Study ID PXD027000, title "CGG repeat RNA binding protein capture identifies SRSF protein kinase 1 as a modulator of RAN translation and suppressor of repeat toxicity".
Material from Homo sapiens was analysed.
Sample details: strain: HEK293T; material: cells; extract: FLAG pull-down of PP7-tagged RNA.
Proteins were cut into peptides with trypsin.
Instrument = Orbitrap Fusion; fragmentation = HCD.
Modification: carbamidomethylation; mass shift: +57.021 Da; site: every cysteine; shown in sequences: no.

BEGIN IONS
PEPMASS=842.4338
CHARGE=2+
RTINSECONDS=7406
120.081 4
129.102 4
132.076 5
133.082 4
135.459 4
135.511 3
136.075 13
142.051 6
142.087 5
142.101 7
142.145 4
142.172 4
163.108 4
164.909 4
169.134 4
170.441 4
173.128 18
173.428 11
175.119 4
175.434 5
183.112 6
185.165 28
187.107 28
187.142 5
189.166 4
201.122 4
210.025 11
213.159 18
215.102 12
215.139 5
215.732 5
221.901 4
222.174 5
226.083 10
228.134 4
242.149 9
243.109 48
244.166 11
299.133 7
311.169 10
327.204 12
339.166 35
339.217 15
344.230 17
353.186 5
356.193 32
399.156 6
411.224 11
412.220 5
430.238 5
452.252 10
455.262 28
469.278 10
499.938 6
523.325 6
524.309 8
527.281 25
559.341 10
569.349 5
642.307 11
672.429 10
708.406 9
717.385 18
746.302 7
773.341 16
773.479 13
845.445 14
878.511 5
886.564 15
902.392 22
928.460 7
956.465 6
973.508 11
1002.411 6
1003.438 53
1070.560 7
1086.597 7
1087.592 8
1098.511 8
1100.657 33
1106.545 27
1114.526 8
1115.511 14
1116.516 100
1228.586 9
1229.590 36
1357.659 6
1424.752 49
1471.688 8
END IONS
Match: VINQILTEMDGMSTK[+4.0251]
Conf.: 99%
PTMs: a SILAC label on K15; Elemental formula: C70H118[2H]4N18O25S2; Theoretical neutral mass: 1682.8521 Da; Mass error: +0.6 ppm; Share of listed intensity explained: 38%; Bond coverage: 10 of 14; Precursor neutral mass: 1682.853 Da; Order not shown by the fragments: V1-I2, G11-M12, S13-K15
Interpreted peaks: 185.17 is a2, 213.16 is b2, 327.20 is b3, 339.22 is y3, 356.19 is int INQ, 452.25 is y4-H2O, 455.26 is b4, 469.28 is int INQI, 527.28 is y5, 642.31 is y6, 773.34 is y7, 902.39 is y8, 1003.44 is y9, 1098.51 is y10-H2O, 1116.52 is y10, 1229.59 is y11, 1357.66 is y12, 1471.69 is y13